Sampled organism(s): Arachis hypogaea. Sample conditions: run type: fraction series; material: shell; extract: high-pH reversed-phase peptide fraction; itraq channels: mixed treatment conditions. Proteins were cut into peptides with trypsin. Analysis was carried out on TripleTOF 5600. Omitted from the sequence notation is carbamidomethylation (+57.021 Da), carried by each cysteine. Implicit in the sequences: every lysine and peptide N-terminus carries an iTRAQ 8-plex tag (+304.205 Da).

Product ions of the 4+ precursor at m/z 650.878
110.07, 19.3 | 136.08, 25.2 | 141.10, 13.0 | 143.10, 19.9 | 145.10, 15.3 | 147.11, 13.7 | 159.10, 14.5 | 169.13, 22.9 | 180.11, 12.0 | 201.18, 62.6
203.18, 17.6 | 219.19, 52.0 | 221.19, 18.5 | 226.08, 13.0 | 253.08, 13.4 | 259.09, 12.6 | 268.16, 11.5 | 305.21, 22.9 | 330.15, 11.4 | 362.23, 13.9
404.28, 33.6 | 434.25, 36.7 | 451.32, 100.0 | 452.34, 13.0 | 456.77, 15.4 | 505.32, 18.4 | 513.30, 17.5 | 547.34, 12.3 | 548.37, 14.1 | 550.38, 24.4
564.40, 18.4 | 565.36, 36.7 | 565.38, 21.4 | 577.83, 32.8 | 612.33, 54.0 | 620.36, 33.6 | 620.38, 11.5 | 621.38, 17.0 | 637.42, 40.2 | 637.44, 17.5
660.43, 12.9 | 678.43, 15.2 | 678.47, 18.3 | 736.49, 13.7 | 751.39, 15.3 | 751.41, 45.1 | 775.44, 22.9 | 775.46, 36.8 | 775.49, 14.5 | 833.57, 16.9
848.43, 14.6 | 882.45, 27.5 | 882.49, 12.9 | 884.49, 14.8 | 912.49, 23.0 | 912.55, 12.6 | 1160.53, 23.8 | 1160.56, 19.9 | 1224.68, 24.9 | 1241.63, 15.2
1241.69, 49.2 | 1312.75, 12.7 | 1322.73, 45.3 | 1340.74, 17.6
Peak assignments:
- y(1), 451.32
- y(2), 550.38
- y(3), 637.42
- y(4), 736.49
- b(1), 434.25
- b(2), 547.34
- b(3), 660.43
- b(4), 775.46
- b(5), 912.49
- b(5)(2+), 456.77
- b(6)(2+), 513.30
- b(7)(2+), 577.83
- b(8), 1241.69
- b(9), 1340.74
- b(13)(2+), 884.49
- b(8)-H2O(2+), 612.33
- b(9)-H2O, 1322.73
- a(9), 1312.75
Peptide: ELLDHLESVLANEPVSVK
P(correct): 99%
Mods: only the fixed ones | Theoretical neutral mass: 2599.4682 Da | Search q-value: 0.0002 | Protein match: alpha,alpha-trehalose-phosphate synthase (UDP-forming) (DS421_19g672170, A0A6B9VFY2) | Residues: 725-742 | Neutral mass: 2599.483 Da | Stretches of unproven order: L10-E13